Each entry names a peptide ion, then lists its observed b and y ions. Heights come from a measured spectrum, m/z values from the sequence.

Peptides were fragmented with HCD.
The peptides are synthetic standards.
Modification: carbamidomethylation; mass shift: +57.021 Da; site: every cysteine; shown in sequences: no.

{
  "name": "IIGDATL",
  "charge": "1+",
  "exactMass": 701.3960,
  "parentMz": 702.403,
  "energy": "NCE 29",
  "mass_to_charge": [132.102, 227.175, 233.150, 284.197, 304.187, 399.224, 419.214, 470.261, 476.235, 571.309, 589.319],
  "h": [12, 61, 47, 13, 12, 72, 8, 99, 59, 100, 34],
  "assignment": ["y1", "b2", "y2", "b3", "y3", "b4", "y4", "b5", "y5", "b6", "y6"]
}

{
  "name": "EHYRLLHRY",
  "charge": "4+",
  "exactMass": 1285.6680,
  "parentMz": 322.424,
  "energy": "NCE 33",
  "mass_to_charge": [182.081, 238.124, 267.109, 286.508, 293.640, 294.666, 338.182, 340.863, 351.208, 386.549, 429.259, 475.241, 510.791, 588.325, 701.409],
  "h": [8, 33, 4, 7, 2, 5, 78, 21, 4, 11, 45, 100, 30, 21, 11],
  "assignment": ["y1", "y3++", "b2", "y6+++", "b4++", "y4++", "y2", "y7+++", "y5++", "y8+++", "y6++", "y3", "y7++", "y4", "y5"]
}

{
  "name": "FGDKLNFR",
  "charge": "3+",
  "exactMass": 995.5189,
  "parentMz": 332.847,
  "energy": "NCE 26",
  "mass_to_charge": [175.119, 205.097, 322.187, 339.208, 396.722, 425.233, 436.230, 549.314, 677.409],
  "h": [5, 1, 8, 28, 13, 100, 34, 45, 6],
  "assignment": ["y1", "b2", "y2", "y5++", "y6++", "y7++", "y3", "y4", "y5"]
}

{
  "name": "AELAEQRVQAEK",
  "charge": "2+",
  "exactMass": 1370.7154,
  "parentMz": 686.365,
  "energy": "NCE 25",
  "mass_to_charge": [147.113, 201.087, 276.155, 314.171, 347.193, 385.208, 429.743, 475.251, 494.265, 513.272, 514.251, 529.783, 548.791, 574.320, 586.325, 613.312, 730.421, 798.410, 858.479, 897.479, 987.522, 1025.537, 1058.559, 1096.575, 1171.643, 1225.617],
  "h": [32, 26, 16, 22, 22, 7, 2, 11, 5, 7, 9, 15, 8, 7, 100, 12, 7, 10, 22, 18, 18, 32, 21, 21, 8, 41],
  "assignment": ["y1", "b2", "y2", "b3", "y3", "b4", "y7++", "y4", "y8++", "b9++", "b5", "y9++", "b10++", "y5", "y10++", "b11++", "y6", "b7", "y7", "b8", "y8", "b9", "y9", "b10", "y10", "b11"]
}

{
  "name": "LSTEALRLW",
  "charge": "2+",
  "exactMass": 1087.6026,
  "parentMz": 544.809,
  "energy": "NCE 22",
  "mass_to_charge": [201.123, 205.097, 302.171, 318.181, 386.222, 394.227, 431.214, 442.764, 444.751, 474.282, 488.267, 502.251, 587.366, 615.335, 658.404, 771.436, 787.446, 884.520, 888.494, 975.526],
  "h": [51, 38, 3, 35, 5, 3, 16, 3, 84, 44, 10, 16, 54, 8, 92, 38, 56, 36, 100, 48],
  "assignment": ["b2", "y1", "b3", "y2", "b7++", "y6++", "b4", "b8++", "y7++", "y3", "y8++", "b5", "y4", "b6", "y5", "b7", "y6", "b8", "y7", "y8"]
}

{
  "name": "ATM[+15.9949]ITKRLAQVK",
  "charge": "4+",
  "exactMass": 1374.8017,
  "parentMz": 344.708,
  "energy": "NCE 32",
  "mass_to_charge": [147.113, 173.092, 246.181, 352.901, 357.735, 374.240, 401.913, 421.782, 435.595, 445.277, 472.306, 528.848, 558.361, 602.366, 714.462, 842.557, 943.605],
  "h": [81, 7, 33, 3, 4, 6, 5, 20, 2, 9, 92, 100, 9, 17, 8, 11, 19],
  "assignment": ["y1", "b2", "y2", "y9+++", "y6++", "y3", "y10+++", "y7++", "y11+++", "y4", "y8++", "y9++", "y5", "y10++", "y6", "y7", "y8"]
}

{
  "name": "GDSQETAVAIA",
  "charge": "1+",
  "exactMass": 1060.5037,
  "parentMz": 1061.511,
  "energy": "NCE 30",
  "mass_to_charge": [173.056, 203.139, 260.088, 388.146, 517.189, 618.237, 689.274, 788.342, 859.379, 972.463],
  "h": [12, 6, 17, 23, 51, 32, 100, 72, 67, 12],
  "assignment": ["b2", "y2", "b3", "b4", "b5", "b6", "b7", "b8", "b9", "b10"]
}

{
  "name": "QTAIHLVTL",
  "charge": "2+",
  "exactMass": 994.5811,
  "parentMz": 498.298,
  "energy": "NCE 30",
  "mass_to_charge": [132.102, 230.114, 233.150, 276.150, 332.692, 414.235, 432.751, 445.302, 551.294, 582.361, 664.378, 763.446, 766.482],
  "h": [32, 9, 100, 5, 12, 4, 5, 4, 14, 6, 13, 15, 9],
  "assignment": ["y1", "b2", "y2", "b5++", "b6++", "b4", "b8++", "y4", "b5", "y5", "b6", "b7", "y7"]
}

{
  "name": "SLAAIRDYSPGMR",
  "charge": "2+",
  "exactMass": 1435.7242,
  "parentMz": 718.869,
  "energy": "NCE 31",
  "mass_to_charge": [175.119, 201.123, 272.160, 343.198, 460.234, 547.266, 547.774, 583.293, 612.383, 618.811, 631.814, 727.410, 825.356, 890.473, 977.505, 1131.579, 1262.620],
  "h": [96, 57, 50, 29, 40, 26, 7, 15, 24, 13, 6, 100, 45, 13, 67, 33, 47],
  "assignment": ["y1", "b2", "b3", "b4", "y4", "y5", "y9++", "y10++", "b6", "y11++", "b12++", "b7", "y7", "b8", "b9", "b11", "b12"]
}

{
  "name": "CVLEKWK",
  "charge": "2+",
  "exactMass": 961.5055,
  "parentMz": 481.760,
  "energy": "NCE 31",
  "mass_to_charge": [147.113, 260.106, 333.192, 352.211, 373.190, 401.745, 461.287, 502.233, 590.330, 630.328, 703.414, 802.482, 816.407],
  "h": [35, 45, 33, 4, 13, 4, 21, 6, 29, 2, 100, 11, 8],
  "assignment": ["y1", "b2", "y2", "y5++", "b3", "y6++", "y3", "b4", "y4", "b5", "y5", "y6", "b6"]
}